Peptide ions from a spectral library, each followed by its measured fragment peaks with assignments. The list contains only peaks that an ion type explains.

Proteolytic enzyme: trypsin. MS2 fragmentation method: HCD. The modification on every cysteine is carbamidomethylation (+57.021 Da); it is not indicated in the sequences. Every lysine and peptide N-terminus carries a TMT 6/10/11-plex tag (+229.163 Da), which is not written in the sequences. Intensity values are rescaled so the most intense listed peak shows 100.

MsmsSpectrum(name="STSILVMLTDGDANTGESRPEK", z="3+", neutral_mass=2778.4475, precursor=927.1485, mz_values=[230.169, 317.200, 376.273, 418.247, 423.253, 477.285, 505.278, 590.367, 600.352, 602.366, 618.361, 659.346, 731.444, 741.440, 745.369, 828.471, 830.512, 961.549, 1031.563, 1317.686, 1489.736, 1490.731, 1705.804], intensity_values=[100, 16, 29, 11, 12, 9, 42, 16, 9, 35, 49, 33, 71, 16, 25, 30, 38, 18, 8, 12, 8, 8, 9], annotation=["whole tag", "b1", "y1", "b2", "y5^2", "a3", "b3", "a4", "b4-H2O", "y3", "b4", "y10^2", "b5", "y4-NH3", "y12^2", "y5-NH3", "b6", "b7", "y7", "y10", "y12", "y12 isotope", "y14"])
Probability: 0.99

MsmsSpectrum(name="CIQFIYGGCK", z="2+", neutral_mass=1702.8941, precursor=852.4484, mz_values=[120.080, 230.169, 362.204, 376.273, 390.198, 475.287, 503.281, 536.303, 593.323, 603.344, 631.339, 650.345, 750.410, 778.405, 813.407, 891.488, 926.489, 1054.552, 1073.557, 1201.616], intensity_values=[8, 100, 23, 24, 49, 11, 17, 6, 9, 8, 40, 24, 14, 36, 31, 16, 13, 7, 11, 6], annotation=["immonium F", "whole tag", "a1", "y1", "b1", "a2", "b2", "y2", "y3", "a3", "b3", "y4", "a4", "b4", "y5", "b5", "y6", "b6", "y7", "y8"])
Probability: 0.99

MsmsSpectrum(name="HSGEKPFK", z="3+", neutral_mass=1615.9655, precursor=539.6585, mz_values=[110.070, 230.169, 339.232, 367.227, 376.273, 499.292, 523.341, 620.392, 625.875], intensity_values=[11, 100, 13, 34, 25, 8, 18, 51, 9], annotation=["immonium H", "whole tag", "a1", "b1", "y1", "b5^2", "y2", "y3", "y7^2"])
Probability: 0.98